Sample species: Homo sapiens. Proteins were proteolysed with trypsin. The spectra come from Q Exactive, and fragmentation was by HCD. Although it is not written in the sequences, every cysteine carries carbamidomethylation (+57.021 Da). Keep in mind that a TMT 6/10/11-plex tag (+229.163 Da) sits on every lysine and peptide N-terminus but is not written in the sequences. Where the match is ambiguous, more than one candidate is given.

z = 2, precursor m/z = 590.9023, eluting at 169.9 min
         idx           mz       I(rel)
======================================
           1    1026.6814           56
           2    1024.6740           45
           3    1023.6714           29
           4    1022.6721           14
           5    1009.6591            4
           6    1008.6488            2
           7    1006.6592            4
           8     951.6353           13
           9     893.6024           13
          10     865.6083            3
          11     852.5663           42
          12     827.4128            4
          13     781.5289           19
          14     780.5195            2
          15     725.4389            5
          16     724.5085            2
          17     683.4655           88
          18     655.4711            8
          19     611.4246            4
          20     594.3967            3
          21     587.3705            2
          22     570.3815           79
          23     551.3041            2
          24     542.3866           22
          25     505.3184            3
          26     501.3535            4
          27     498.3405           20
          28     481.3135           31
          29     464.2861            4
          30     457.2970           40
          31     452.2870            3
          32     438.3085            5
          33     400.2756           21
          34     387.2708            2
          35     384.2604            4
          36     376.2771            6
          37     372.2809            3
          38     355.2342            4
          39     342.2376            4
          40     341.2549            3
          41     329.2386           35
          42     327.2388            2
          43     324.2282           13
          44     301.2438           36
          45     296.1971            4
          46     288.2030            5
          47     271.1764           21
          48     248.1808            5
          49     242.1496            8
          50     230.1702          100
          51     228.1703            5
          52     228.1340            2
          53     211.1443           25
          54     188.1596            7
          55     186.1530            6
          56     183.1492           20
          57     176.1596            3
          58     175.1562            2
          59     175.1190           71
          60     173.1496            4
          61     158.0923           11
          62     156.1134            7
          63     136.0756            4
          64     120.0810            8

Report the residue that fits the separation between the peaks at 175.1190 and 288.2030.
Gap: 113.0840 | Match: leucine or isoleucine (L/I) | Residue mass: 113.0841

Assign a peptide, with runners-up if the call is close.
VAGLLPLLR, probability 99%

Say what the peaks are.
y1-NH3 = 158.0923; y1 = 175.1190; internal LP-CO = 183.1492; internal LP = 211.1443; intact tag = 230.1702; internal AGL = 242.1496; y2-NH3 = 271.1764; y2 = 288.2030; a1 = 301.2438; internal LLP = 324.2282; b1 = 329.2386; internal AGLL = 355.2342; a2 = 372.2809; y3-NH3 = 384.2604; b2 = 400.2756; b3 = 457.2970; y4-NH3 = 481.3135; y4 = 498.3405; a4 = 542.3866; b4 = 570.3815; y5-NH3 = 594.3967; y5 = 611.4246; a5 = 655.4711; b5 = 683.4655; y6 = 724.5085; b6 = 780.5195; y7 = 781.5289; y8 = 852.5663; a7 = 865.6083; b7 = 893.6024

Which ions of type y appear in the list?
y1, y2, y4, y5, y6, y7 and y8.